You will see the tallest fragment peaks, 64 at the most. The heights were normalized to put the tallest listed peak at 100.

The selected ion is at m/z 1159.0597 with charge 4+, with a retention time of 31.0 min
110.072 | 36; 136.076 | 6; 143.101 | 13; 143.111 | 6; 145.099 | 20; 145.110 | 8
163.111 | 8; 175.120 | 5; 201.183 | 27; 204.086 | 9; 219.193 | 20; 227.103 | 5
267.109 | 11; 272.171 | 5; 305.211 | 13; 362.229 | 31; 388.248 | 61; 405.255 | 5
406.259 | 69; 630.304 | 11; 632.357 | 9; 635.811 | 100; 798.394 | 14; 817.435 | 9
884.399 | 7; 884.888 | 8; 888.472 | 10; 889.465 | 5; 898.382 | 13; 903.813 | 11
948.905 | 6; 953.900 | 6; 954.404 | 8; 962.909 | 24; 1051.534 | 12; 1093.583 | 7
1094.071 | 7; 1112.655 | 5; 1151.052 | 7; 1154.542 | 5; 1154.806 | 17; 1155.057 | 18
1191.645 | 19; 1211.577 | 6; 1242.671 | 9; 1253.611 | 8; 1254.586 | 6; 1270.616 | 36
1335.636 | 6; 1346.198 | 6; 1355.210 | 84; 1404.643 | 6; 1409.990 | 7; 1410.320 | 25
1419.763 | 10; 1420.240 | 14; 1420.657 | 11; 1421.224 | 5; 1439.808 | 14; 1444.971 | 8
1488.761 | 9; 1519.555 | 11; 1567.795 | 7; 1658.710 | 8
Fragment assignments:
* 175.120 = y1 +R
* 272.171 = y2 +P
* 630.304 = y5 +PTC[+57.0215]
* 1270.616 = y10
* 635.811 = y10++
* 798.394 = y13++ +PLD
* 1093.583 = y16++ +GTK[+304.2054]
* 1191.645 = y18++ +PV
* 1355.210 = y21++ +PET
* 903.813 = y21+++
* 1409.990 = y34+++
* 406.259 = b1 +[+304.2054]-T
* 632.357 = b3 +PE
* 817.435 = b5 +GQ
* 888.472 = b6 +A
* 1051.534 = b7 +Y
* 1211.577 = b8 +C[+57.0215]
* 1658.710 = b12
* 898.382 = b13++ +H
* 962.909 = b14++ +E
* 1346.198 = y21-H2O++
* 953.900 = b14-H2O++
* 954.404 = b14-NH3++
* 1154.806 = precursor-NH3++++
* 227.103 = internal PE
* 267.109 = internal HE
* 110.072 = H immonium
* 136.076 = Y immonium
* 305.211 = intact tag
* 1155.057 = precursor-NH3++++ iso1
* 1410.320 = y34+++ iso1
Call: [+304.2054]-TPEGQAYC[+57.0215]C[+57.0215]ESAHEPETPVGTK[+304.2054]PLDC[+57.0215]PQVRPTC[+57.0215]PR
Conf.: 90%
PTMs: an iTRAQ 8-plex tag on the N-terminus, carbamidomethylation on C8, carbamidomethylation on C9, an iTRAQ 8-plex tag on K22, carbamidomethylation on C26 and carbamidomethylation on C33 | Mass error: +0.4 ppm | Share of listed intensity explained: 62% | Residues the ladder does not order: P2-E3, G4-Q5, C9-A12, P15-T17, P18-V19, G20-K22, P23-D25, C26-R30, P31-C33

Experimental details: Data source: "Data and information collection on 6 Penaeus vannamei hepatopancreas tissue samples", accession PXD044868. Sampled organism(s): Penaeus vannamei. Experimental condition: material: hepatopancreas; treatment: white spot syndrome virus infection; time: 12 h post infection. Protease used: trypsin. Recorded on Q Exactive HF.